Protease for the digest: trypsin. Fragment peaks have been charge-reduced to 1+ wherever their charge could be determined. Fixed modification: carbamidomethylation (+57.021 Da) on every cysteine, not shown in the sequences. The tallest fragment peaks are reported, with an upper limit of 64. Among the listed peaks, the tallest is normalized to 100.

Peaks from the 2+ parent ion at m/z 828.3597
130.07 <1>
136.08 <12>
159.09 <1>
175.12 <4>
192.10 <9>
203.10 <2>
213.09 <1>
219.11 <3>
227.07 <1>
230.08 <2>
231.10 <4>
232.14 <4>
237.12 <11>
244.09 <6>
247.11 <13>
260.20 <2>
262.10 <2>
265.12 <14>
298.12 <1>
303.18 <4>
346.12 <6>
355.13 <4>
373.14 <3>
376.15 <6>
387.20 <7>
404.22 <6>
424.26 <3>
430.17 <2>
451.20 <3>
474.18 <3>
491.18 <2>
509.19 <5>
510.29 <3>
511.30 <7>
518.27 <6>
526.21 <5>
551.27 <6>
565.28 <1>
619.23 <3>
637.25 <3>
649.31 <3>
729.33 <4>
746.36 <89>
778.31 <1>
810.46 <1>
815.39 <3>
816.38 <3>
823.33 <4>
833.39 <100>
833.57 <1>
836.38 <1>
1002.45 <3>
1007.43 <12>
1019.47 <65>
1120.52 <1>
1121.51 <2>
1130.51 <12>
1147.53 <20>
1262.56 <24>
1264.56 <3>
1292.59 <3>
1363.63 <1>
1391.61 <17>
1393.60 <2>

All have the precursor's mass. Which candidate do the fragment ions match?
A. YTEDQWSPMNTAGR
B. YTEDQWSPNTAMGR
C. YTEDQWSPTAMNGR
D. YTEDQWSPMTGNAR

Best fit: A
The b and y ions that match come to 17 for A, 14 for B, 14 for C and 14 for D.

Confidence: 99%
Identified fragments: 136.08 [Imm-Y], 159.09 [Imm-W], 175.12 [y1], 203.10 [TE-CO internal], 213.09 [TE-H2O internal], 231.10 [TE internal], 232.14 [y2], 237.12 [a2], 244.09 [DQ internal], 247.11 [b2-H2O], 265.12 [b2], 303.18 [y3], 346.12 [TED internal], 355.13 [EDQ-H2O internal], 373.14 [EDQ internal], 376.15 [b3-H2O], 387.20 [y4-NH3], 404.22 [y4], 430.17 [DQW internal], 474.18 [TEDQ internal], 491.18 [b4-H2O], 509.19 [b4], 518.27 [y5], 619.23 [b5-H2O], 637.25 [b5], 649.31 [y6], 729.33 [y7-NH3], 746.36 [y7], 815.39 [y8-H2O], 816.38 [y8-NH3], 823.33 [b6], 833.39 [y8], 1002.45 [y9-NH3], 1007.43 [b8], 1019.47 [y9], 1130.51 [y10-NH3], 1147.53 [y10], 1262.56 [y11], 1391.61 [y12]